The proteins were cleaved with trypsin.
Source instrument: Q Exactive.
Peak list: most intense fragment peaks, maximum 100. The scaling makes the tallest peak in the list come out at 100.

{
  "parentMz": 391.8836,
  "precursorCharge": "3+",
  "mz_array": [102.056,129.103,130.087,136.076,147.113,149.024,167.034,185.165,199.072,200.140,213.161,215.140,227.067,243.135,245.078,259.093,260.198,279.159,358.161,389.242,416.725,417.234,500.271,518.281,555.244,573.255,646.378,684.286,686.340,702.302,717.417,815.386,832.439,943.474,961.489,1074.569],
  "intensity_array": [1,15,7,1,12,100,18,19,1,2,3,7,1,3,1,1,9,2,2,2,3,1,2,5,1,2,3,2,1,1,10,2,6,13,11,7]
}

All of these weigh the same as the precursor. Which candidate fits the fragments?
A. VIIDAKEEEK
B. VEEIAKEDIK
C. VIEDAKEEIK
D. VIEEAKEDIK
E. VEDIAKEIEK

VIEDAKEEIK, option C. How many b and y ions match? 4 for A, 4 for B, 11 for C, 7 for D and 6 for E.

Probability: 99%
What each peak is: immonium E (102.06); y1-H2O (129.10); y1-NH3 (130.09); y1 (147.11); a2 (185.17); internal AK (200.14); b2 (213.16); internal IE-CO (215.14); internal ED-H2O (227.07); internal IE (243.14); internal ED (245.08); internal EE (259.09); y2 (260.20); internal IED (358.16); y3 (389.24); y7++ (416.73); y4-H2O (500.27); y4 (518.28); y5 (646.38); y6 (717.42); y7 (832.44); y8-H2O (943.47); y8 (961.49); y9 (1074.57)